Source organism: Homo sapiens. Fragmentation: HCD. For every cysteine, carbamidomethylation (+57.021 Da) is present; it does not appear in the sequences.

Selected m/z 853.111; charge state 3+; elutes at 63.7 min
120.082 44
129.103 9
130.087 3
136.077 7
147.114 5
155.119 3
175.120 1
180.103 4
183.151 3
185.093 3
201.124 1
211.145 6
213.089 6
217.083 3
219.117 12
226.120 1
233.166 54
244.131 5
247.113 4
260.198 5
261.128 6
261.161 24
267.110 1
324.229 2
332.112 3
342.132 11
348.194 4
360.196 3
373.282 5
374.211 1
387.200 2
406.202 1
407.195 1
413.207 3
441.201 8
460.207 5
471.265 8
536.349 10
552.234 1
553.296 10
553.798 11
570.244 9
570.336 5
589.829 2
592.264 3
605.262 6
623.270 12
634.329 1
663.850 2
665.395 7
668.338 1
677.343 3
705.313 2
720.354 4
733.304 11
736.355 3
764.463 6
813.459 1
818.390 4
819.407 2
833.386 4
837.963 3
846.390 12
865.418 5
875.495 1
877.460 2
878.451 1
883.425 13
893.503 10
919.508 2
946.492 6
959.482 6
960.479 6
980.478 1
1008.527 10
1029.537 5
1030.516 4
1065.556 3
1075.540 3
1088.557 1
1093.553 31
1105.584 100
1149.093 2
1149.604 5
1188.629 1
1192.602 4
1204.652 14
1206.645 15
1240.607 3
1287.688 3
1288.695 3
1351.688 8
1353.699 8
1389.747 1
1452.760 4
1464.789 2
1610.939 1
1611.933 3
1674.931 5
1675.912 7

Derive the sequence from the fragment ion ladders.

Since the precursor at m/z 853.111 has charge 3+, its neutral mass is 2556.311 Da.

Beginning at water plus a proton (19.018), read the y ions from the C-terminus:
y1 147.114: +128.096 = K
y2 260.198: +113.084 = L/I
y3 373.282: +113.084 = L/I
y4 536.349: +163.067 = Y
y5 665.395: +129.046 = E
y6 764.463: +99.068 = V
y7 893.503: +129.040 = E
y8 1008.527: +115.024 = D
y9 1105.584: +97.057 = P
y10 1204.652: +99.068 = V
y11 1351.688: +147.036 = M(+15.99)
y12 1464.789: +113.101 = L/I
y14 1674.931: +210.142 = maybe L/I + P; order not shown
Delta (MH+ - last y): 882.39 = a gap of unknown composition

Reading the b ions from the N-terminus, with a proton (1.007) as the start:
b2 261.161: +260.154 = maybe F + L/I; order not shown
b3 348.194: +87.033 = S
b5 592.264: +244.070 = maybe D + E, or M(+15.99) + P; order not shown
b6 720.354: +128.090 = K
b7 883.425: +163.071 = Y
b8 980.478: +97.053 = P
b9 1093.553: +113.075 = L/I
b10 1206.645: +113.092 = L/I
b11 1353.699: +147.054 = M(+15.99)
b12 1452.760: +99.061 = V

So far the sequence reads {260.154}S{244.070}KYPLLM(+15.99)VPDEVEYLLK, with masses in place of the unread parts. L is written for L/I.

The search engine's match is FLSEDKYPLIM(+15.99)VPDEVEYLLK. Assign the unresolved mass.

The gap of 260.154 is FL, calculated 260.152.
The gap of 244.070 is ED, calculated 244.070.
Total: 2556.307 Da calculated, 2556.311 Da from the precursor.

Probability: 99%
Ions assigned:
mz,ion
147.11,y1
260.20,y2
373.28,y3
536.35,y4
665.40,y5
764.46,y6
893.50,y7
1008.53,y8
1105.58,y9
553.30,y9^2+
1204.65,y10
1351.69,y11
1464.79,y12
1674.93,y14
837.96,y14^2+
1149.09,y19^2+
261.16,b2
348.19,b3
592.26,b5
720.35,b6
883.43,b7
980.48,b8
1093.55,b9
1206.65,b10
1353.70,b11
677.34,b11^2+
1452.76,b12
129.10,y1-H2O
130.09,y1-NH3
875.50,y7-H2O
1088.56,y9-NH3
1287.69,y11-CH4SO
865.42,b7-H2O
1075.54,b9-H2O
1188.63,b10-H2O
668.34,b11-H2O^2+
233.17,a2
183.15,PL-CO internal
185.09,PD-CO internal
201.12,LS internal
211.15,PL internal
213.09,PD internal
217.08,SE internal
219.12,M(+15.99)V-CO internal
244.13,DK internal
247.11,M(+15.99)V internal
261.13,IM(+15.99) internal
324.23,PLI internal
332.11,SED internal
342.13,PDE internal
360.20,IM(+15.99)V internal
374.21,YPL internal
406.20,EYL internal
407.20,DKY internal
441.20,VPDE internal
460.21,SEDK internal
471.27,PLIM(+15.99) internal
570.24,PDEVE internal
570.34,PLIM(+15.99)V internal
733.30,PDEVEY internal
120.08,imm. F
136.08,imm. Y
553.80,y9^2+ iso1
1149.60,y19^2+ iso1
1288.70,y11-CH4SO iso1